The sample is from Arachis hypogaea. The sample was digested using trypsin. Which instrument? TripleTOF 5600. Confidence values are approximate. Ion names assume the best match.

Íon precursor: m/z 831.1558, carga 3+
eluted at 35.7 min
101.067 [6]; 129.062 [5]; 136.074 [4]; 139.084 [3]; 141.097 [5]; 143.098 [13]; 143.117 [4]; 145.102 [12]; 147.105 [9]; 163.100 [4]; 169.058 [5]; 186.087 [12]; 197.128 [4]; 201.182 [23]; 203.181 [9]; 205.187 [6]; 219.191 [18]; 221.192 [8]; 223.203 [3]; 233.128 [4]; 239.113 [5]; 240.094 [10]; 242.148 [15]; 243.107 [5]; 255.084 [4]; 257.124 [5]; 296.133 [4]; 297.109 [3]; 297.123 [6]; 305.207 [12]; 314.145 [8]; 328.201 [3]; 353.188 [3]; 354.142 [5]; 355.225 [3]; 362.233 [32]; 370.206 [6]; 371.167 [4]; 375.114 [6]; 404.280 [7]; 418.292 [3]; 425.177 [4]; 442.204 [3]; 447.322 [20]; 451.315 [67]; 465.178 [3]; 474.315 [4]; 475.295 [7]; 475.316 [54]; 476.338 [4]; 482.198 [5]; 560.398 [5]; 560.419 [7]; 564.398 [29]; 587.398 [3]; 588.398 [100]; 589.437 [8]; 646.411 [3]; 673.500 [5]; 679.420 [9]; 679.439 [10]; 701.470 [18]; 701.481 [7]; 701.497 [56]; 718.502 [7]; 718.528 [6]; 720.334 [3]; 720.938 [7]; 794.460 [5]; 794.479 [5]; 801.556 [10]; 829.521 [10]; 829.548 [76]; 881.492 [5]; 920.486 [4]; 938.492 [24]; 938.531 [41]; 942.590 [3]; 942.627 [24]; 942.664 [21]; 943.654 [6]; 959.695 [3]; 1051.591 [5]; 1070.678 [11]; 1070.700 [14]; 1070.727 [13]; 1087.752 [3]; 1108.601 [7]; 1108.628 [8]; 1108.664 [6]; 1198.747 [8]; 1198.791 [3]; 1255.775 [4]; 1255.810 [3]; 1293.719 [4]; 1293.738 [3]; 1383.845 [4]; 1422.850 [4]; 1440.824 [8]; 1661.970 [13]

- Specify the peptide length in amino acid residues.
  Length: 18 residues.

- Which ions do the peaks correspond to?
  - 451.315: y1
- 564.398: y2
- 679.420: y3
- 794.460: y4
- 881.492: y5
- 938.492: y6
- 1051.591: y7
- 1108.628: y8
- 1293.719: y10
- 362.233: b1
- 475.316: b2
- 588.398: b3
- 701.481: b4
- 829.548: b5
- 942.627: b6
- 1070.678: b7
- 1198.747: b8
- 1255.775: b9
- 1383.845: b10
- 1440.824: b11
- 920.486: y6-H2O
- 1422.850: b11-H2O
- 447.322: a2
- 560.398: a3
- 186.087: int. QG
- 242.148: int. LQ
- 243.107: int. GQG
- 257.124: int. QQ
- 314.145: int. QQG
- 370.206: int. QIQ
- 371.167: int. QGQG
- 375.114: int. GSDD
- 442.204: int. QQGQ

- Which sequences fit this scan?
  [iTRAQ8plex]-GLLLQIQQGQGIGSDDIK[iTRAQ8plex]
Probability correct: 99%

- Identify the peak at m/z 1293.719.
  At m/z 1293.719: y10, corresponding to the last 10 residues (GQGIGSDDIK), charge 1+.